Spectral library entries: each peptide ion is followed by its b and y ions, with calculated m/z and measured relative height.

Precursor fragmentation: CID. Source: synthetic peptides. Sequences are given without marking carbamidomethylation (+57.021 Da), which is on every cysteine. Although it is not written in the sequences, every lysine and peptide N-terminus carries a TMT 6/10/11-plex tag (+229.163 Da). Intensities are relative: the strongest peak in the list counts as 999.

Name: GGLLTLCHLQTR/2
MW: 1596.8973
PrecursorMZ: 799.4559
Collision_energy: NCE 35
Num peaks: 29
276.167 30 y2
287.192 50 b1
344.213 70 b2
404.225 220 y3
407.703 40 y6(2+)
457.297 220 b3
514.769 60 y8(2+)
517.309 90 y4
541.305 240 b8(2+)
570.381 270 b4
571.311 40 y9(2+)
597.847 230 b9(2+)
627.853 60 y10(2+)
654.368 210 y5
656.364 40 y11(2+)
661.876 270 b10(2+)
671.429 260 b5
784.513 999 b6
814.399 250 y6
927.483 170 y7
944.544 200 b7
1028.531 290 y8
1081.603 60 b8
1141.615 220 y9
1194.687 60 b9
1254.699 70 y10
1311.720 40 y11
1322.745 80 b10
1423.793 80 b11

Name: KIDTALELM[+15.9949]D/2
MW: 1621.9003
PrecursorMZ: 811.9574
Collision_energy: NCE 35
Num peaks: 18
281.080 50 y2
394.164 50 y3
494.316 90 b5(2+)
523.207 20 y4
550.858 200 b6(2+)
587.428 10 b1
615.379 949 b7(2+)
636.291 20 y5
671.921 999 b8(2+)
700.512 40 b2
707.328 80 y6
745.439 849 b9(2+)
815.539 10 b3
916.587 330 b4
987.624 60 b5
1100.708 130 b6
1229.751 150 b7
1342.835 80 b8

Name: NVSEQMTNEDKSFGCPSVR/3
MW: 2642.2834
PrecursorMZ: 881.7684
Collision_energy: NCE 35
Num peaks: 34
344.213 80 b1
443.282 70 b2
458.272 60 y4
530.314 50 b3
618.303 40 y5
633.845 999 y9(2+)
659.356 210 b4
675.324 90 y6
691.358 160 y10(2+)
755.880 80 y11(2+)
787.415 160 b5
822.393 80 y7
863.425 290 y13(2+)
867.940 150 b11(2+)
909.425 90 y8
911.456 60 b12(2+)
918.455 120 b6
928.945 30 y14(2+)
984.990 150 b13(2+)
992.975 100 y15(2+)
1013.501 70 b14(2+)
1019.503 50 b7
1057.496 70 y16(2+)
1093.517 200 b15(2+)
1101.012 140 y17(2+)
1133.546 50 b8
1142.043 20 b16(2+)
1150.546 130 y18(2+)
1185.559 30 b17(2+)
1235.093 220 b18(2+)
1262.588 80 b9
1266.683 50 y9
1377.615 290 b10
1381.710 10 y10

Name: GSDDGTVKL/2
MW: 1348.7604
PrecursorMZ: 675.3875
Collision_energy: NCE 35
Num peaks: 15
287.192 30 b1
374.224 30 b2
488.779 30 y7(2+)
489.251 749 b3
532.295 30 y8(2+)
588.428 100 y3
604.278 999 b4
609.840 619 b8(2+)
661.299 40 b5
689.476 30 y4
746.497 919 y5
762.347 80 b6
861.415 559 b7
976.551 40 y7
1063.583 50 y8

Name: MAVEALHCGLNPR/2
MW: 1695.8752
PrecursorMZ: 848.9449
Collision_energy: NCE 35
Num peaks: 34
272.172 90 y2
361.211 320 b1
386.215 60 y3
427.208 20 y7(2+)
432.248 480 b2
483.751 10 y8(2+)
491.273 100 b7(2+)
499.299 30 y4
519.269 10 y9(2+)
531.316 400 b3
556.320 170 y5
571.288 80 b8(2+)
583.790 70 y10(2+)
599.799 80 b9(2+)
633.325 60 y11(2+)
656.341 60 b10(2+)
660.359 739 b4
668.843 60 y12(2+)
713.363 460 b11(2+)
716.351 509 y6
731.396 999 b5
761.889 170 b12(2+)
853.410 100 y7
966.494 290 y8
981.539 230 b7
1037.531 619 y9
1141.570 60 b8
1166.573 509 y10
1198.591 50 b9
1265.642 250 y11
1311.675 110 b10
1336.679 290 y12
1425.718 190 b11
1522.771 60 b12

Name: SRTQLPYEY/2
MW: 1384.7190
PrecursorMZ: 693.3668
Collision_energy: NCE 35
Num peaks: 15
311.124 10 y2
351.708 30 b4(2+)
408.250 70 b5(2+)
473.303 20 b2
474.187 20 y3
538.309 210 b7(2+)
571.240 150 y4
574.351 10 b3
602.830 999 b8(2+)
684.324 120 y5
702.410 50 b4
815.494 270 b5
1069.531 10 y8
1075.610 70 b7
1204.652 30 b8

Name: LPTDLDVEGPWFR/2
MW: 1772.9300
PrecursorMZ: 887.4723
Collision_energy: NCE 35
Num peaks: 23
343.254 509 b1
440.307 10 b2
508.267 10 y3
541.355 30 b3
559.785 20 y9(2+)
605.319 60 y4
617.299 20 y10(2+)
656.382 769 b4
662.341 929 y5
716.349 70 y12(2+)
769.466 80 b5
791.383 90 y6
890.452 90 y7
983.561 90 b7
1005.479 110 y8
1112.604 500 b8
1118.563 719 y9
1169.625 100 b9
1233.590 50 y10
1334.638 20 y11
1431.690 999 y12
1452.757 20 b11
1599.826 40 b12

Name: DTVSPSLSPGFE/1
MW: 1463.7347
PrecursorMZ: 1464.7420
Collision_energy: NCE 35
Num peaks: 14
446.245 70 b2
449.203 50 y4
536.235 20 y5
545.313 190 b3
632.345 410 b4
729.398 20 b5
816.430 260 b6
833.404 90 y8
920.436 60 y9
929.514 490 b7
1016.546 999 b8
1113.599 20 b9
1170.620 90 b10
1317.689 310 b11

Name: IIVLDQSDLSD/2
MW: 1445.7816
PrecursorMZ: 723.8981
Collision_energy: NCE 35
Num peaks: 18
221.077 136 y2
334.161 91 y3
343.254 91 b1
449.188 45 y4
456.338 545 b2
536.220 182 y5
555.407 590 b3
664.278 136 y6
668.491 908 b4
779.305 318 y7
783.518 272 b5
892.389 227 y8
911.576 409 b6
991.458 136 y9
998.608 227 b7
1104.542 45 y10
1113.635 999 b8
1226.719 409 b9

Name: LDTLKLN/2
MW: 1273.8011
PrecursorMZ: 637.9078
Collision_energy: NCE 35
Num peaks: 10
343.254 192 b1
458.281 845 b2
515.339 999 b5(2+)
559.329 192 b3
571.881 999 b6(2+)
603.403 115 y3
672.413 77 b4
716.487 77 y4
817.534 538 y5
932.561 269 y6

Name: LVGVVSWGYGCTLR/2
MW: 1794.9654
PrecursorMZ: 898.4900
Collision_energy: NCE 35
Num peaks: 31
288.203 30 y2
343.254 529 b1
389.251 20 y3
413.697 10 y7(2+)
442.323 480 b2
499.344 639 b3
506.737 20 y8(2+)
549.281 50 y4
550.253 10 y9(2+)
598.413 789 b4
599.787 160 y10(2+)
606.303 130 y5
649.322 10 y11(2+)
697.481 589 b5
727.366 10 y13(2+)
769.366 110 y6
784.513 320 b6
826.388 480 y7
970.592 80 b7
1012.467 360 y8
1027.614 180 b8
1099.499 969 y9
1190.677 130 b9
1198.567 829 y10
1247.699 100 b10
1297.636 190 y11
1354.657 999 y12
1407.729 50 b11
1453.726 769 y13
1508.777 50 b12
1621.861 80 b13

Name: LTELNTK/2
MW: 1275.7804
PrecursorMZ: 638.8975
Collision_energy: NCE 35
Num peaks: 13
343.254 466 b1
376.276 559 y1
417.250 13 y5(2+)
444.302 386 b2
477.323 320 y2
573.345 759 b3
591.366 519 y3
686.429 333 b4
704.450 666 y4
800.472 333 b5
833.493 333 y5
901.519 120 b6
934.541 999 y6